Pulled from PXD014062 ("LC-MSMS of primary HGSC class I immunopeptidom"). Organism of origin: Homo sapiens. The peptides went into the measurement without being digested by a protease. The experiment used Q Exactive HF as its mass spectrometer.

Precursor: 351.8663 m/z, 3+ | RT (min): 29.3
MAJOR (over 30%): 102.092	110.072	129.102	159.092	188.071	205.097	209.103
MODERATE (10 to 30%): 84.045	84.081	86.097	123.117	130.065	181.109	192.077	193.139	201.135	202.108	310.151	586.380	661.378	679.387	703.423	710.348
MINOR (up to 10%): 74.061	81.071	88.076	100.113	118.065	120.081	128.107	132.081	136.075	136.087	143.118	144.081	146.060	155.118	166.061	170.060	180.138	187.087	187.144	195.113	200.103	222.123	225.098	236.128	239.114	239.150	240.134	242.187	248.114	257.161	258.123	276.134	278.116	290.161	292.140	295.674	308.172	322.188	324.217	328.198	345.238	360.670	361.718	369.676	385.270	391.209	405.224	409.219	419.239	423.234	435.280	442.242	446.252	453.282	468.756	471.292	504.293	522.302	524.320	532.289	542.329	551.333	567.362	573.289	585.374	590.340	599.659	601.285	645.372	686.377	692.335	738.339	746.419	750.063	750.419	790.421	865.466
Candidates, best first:
1) VAHTIKQAW (confidence 0.99)
Chemical formula: C49H76N14O12
Calculated mass: 1052.5767 Da
Explained intensity: 35%
Backbone bonds with an ion: 6 of 8
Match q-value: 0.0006
Protein: Major histocompatibility complex class I-related protein 1 (MR1, Q95460)
Labelled peaks: 74.061 (immonium T), 84.045 (immonium Q-NH3), 84.081 (immonium K-NH3), 86.097 (immonium L/I), 110.072 (immonium H), 143.118 (a2), 159.092 (immonium W), 187.087 (y1-H2O), 205.097 (y1), 258.123 (y2-H2O), 276.134 (y2), 290.161 (b3-H2O), 292.140 (int AHT-H2O), 308.172 (b3), 310.151 (int AHT), 328.198 (int KQA), 391.209 (b4-H2O), 409.219 (b4), 423.234 (int AHTI), 442.242 (y7²⁺), 468.756 (y8-H2O²⁺), 471.292 (int TIKQ), 504.293 (b5-H2O), 522.302 (b5), 532.289 (y4), 645.372 (y5), 746.419 (y6), 865.466 (y7-H2O)